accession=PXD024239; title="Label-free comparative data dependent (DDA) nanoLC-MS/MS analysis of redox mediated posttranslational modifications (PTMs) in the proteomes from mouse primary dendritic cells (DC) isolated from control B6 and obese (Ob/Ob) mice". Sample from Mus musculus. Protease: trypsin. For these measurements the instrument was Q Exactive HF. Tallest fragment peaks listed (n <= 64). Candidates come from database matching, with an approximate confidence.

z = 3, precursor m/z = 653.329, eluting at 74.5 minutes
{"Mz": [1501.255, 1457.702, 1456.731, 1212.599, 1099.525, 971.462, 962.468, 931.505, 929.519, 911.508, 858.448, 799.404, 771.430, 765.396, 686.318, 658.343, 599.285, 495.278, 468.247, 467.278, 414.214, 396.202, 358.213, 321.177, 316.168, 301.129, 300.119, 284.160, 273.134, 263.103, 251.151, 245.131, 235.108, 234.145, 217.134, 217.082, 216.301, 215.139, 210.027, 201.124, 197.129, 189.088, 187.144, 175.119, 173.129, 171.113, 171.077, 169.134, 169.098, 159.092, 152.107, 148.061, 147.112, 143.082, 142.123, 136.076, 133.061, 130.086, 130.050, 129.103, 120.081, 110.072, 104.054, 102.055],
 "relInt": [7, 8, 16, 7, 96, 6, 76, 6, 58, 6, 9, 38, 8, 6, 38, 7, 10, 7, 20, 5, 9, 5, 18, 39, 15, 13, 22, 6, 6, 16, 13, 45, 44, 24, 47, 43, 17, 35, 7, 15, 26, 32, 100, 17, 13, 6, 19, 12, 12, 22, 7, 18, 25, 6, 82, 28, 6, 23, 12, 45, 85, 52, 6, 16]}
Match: ITSEAPFLHYLSMFSSK
ID confidence: 99%
Next best: nothing close
PTMs: none
Formula: C91H136N20O26S
Backbone bonds with an ion: 12 of 16
Protein: Coronin-1A (Coro1a, O89053)
Residues: 297-313
Neutral mass: 1956.965 Da
Cleavage: one end was not made by the enzyme
Stretches of unproven order: I1-T2, S3-A5, P6-F7
What each peak is: immonium E at 102.055 | immonium M at 104.054 | immonium H at 110.072 | immonium F at 120.081 | y1-H2O at 129.103 | y1-NH3 at 130.086 | immonium Y at 136.076 | y1 at 147.112 | int AP at 169.098 | int TS-H2O at 171.077 | int LS-CO at 173.129 | a2 at 187.144 | int TS at 189.088 | b2-H2O at 197.129 | int LS at 201.124 | b2 at 215.139 | int SE at 217.082 | int PF-CO at 217.134 | y2 at 234.145 | int FS at 235.108 | int PF at 245.131 | int LH at 251.151 | int HY-CO at 273.134 | b3-H2O at 284.160 | int HY at 301.129 | int APF at 316.168 | y3 at 321.177 | int PFL at 358.213 | int LHY at 414.214 | y4 at 468.247 | y5 at 599.285 | y6 at 686.318 | y7 at 799.404 | y8 at 962.468 | y9 at 1099.525 | y10 at 1212.599 | y12 at 1456.731